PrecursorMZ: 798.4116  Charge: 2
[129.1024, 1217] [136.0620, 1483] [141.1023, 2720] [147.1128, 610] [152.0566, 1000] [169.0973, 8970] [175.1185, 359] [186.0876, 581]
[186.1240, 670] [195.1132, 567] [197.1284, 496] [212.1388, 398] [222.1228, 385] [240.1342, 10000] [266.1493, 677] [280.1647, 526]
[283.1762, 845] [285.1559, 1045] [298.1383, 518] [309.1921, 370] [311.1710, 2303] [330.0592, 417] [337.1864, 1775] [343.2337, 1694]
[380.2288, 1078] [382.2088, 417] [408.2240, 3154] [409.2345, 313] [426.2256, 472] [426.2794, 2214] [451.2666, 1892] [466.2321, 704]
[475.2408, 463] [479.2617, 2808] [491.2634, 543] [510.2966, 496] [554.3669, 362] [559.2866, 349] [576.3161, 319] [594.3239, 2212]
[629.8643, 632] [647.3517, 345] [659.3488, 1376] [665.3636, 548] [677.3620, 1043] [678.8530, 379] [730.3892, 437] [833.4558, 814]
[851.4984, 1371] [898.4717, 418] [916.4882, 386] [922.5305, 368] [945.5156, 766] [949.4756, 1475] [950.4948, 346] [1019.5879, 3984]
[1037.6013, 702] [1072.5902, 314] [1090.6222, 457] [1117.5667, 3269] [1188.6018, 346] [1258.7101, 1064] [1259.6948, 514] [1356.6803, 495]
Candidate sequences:
  PAAPAAPAPAEKT(+79.97)PVK | 99%
Theoretical neutral mass: 1594.8120 Da
Mass error: -2.1 ppm
Explained intensity: 76%
Bond coverage: 9 of 15
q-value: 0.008
Protein: Histone H1.4 (H1-4, P43274)
Species: Mus musculus
Measured neutral mass: 1594.809 Da
Peptide ends: one end was not made by the enzyme
Order not fixed by the main ion series: P1-A2, P9-T13, P14-V15
What each peak is:
y1: 147.1128
y3: 343.2337
y8: 949.4756
y8(2+): 475.2408
y10: 1117.5667
y10(2+): 559.2866
y11: 1188.6018
y13: 1356.6803
y13(2+): 678.8530
b2: 169.0973
b3: 240.1342
b4: 337.1864
b5: 408.2240
b6: 479.2617
b7: 576.3161
b8: 647.3517
y1-18: 129.1024
y5-98: 554.3669
y8-98: 851.4984
y8-18(2+): 466.2321
y9-98: 922.5305
y10-98: 1019.5879
y10-98(2+): 510.2966
y11-98: 1090.6222
y13-98: 1258.7101
y13-98(2+): 629.8643
b3-18: 222.1228
a2: 141.1023
a3: 212.1388
a4: 309.1921
a5: 380.2288
a6: 451.2666
internal-PV: 197.1284
internal-PAP: 266.1493
internal-PAE: 298.1383
internal-AAPA: 311.1710
internal-PAPAEK: 594.3239

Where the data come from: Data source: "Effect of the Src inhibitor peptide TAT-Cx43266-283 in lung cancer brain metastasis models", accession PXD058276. Origin (species): Mus musculus. Digestion: trypsin. Recorded on Q Exactive.